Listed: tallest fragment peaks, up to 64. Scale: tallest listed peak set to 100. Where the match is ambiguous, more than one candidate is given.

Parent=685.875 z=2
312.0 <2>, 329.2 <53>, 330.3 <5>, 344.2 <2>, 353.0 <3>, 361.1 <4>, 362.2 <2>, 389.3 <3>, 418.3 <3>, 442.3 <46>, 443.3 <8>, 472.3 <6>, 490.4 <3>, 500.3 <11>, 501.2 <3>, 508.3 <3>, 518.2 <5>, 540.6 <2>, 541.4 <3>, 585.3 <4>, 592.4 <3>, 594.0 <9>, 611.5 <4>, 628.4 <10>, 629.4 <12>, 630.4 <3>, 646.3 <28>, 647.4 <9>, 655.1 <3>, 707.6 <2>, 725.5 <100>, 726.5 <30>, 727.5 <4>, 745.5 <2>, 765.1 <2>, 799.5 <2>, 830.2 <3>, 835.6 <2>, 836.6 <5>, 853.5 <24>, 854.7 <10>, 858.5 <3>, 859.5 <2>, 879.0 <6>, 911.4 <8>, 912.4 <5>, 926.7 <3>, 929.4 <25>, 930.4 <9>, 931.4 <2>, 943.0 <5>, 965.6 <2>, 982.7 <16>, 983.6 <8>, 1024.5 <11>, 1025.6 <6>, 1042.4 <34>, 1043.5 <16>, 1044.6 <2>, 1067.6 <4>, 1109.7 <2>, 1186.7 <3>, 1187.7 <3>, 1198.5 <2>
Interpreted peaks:
mz,ion
329.2,y3
389.3,b4
442.3,y4
443.3,y4 iso1
490.4,a5
500.3,b5-H2O
518.2,b5
541.4,y5
594.0,y11²⁺
628.4,y6
629.4,y12²⁺ or b6-NH3
646.3,b6
647.4,b6 iso1
725.5,y7
726.5,y7 iso1
853.5,y8
854.7,y8 iso1
911.4,b9-H2O
929.4,b9
930.4,b9 iso1
982.7,y9
983.6,y9 iso1
1024.5,b10-H2O
1042.4,b10
1043.5,b10 iso1
1186.7,y11
1187.7,y11 iso1
Putative peptide: LAGFEQPSVLPGR
Posterior probability: 0.99
Matched intensity: 81%; Backbone bonds with an ion: 8 of 12; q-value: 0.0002; From protein: Surfactin synthase subunit 2 (srfAB, Q04747); Stretches of unproven order: L1-A2, G3-F4, P11-R13

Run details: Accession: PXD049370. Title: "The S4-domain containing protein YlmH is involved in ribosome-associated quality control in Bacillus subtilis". Species of origin: Bacillus subtilis subsp. subtilis str. 168. Sample details: strain: 168; material: cells; medium: LB; extract: anti-FLAG affinity pull-down, in-gel tryptic digest. The protease used was trypsin. What were the spectra measured on? Q Exactive Plus. Fragment m/z values are accurate only to about 0.5.